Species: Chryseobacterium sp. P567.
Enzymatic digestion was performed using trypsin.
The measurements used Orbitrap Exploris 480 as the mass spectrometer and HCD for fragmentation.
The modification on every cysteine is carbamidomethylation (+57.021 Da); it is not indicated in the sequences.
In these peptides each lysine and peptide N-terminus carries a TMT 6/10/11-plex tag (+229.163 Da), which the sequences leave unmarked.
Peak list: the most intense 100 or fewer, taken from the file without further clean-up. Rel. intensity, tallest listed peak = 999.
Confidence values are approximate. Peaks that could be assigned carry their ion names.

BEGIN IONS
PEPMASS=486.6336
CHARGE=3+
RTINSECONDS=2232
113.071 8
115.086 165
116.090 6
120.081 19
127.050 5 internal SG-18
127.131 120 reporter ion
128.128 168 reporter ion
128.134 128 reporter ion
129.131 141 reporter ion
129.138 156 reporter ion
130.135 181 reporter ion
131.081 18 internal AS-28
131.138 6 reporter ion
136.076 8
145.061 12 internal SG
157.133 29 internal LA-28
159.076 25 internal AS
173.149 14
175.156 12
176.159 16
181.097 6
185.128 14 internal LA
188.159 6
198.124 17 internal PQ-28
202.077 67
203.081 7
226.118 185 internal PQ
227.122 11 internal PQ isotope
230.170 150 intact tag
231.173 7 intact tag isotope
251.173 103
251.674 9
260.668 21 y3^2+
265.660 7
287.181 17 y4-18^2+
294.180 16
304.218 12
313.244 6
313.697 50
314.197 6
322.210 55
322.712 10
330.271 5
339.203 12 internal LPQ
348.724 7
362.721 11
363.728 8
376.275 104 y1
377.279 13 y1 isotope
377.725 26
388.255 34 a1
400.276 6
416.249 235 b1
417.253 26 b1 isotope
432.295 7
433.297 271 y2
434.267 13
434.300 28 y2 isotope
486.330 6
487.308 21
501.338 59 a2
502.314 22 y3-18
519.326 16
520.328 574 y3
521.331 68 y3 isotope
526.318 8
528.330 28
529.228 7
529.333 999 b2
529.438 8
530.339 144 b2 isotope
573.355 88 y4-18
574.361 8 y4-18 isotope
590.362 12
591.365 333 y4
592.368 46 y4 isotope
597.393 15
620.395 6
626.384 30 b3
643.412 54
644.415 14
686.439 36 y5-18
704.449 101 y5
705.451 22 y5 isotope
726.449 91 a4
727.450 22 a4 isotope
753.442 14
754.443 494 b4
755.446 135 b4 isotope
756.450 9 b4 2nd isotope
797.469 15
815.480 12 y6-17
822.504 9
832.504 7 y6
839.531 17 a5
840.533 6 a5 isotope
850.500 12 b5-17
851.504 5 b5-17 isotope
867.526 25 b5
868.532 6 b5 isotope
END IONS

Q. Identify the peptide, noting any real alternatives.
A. WLPQLASGK, 99%

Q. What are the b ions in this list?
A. b1, b2, b3, b4 and b5.

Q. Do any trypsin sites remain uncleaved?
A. Zero missed sites.

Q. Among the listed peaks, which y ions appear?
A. y1, y2, y3, y4, y5 and y6.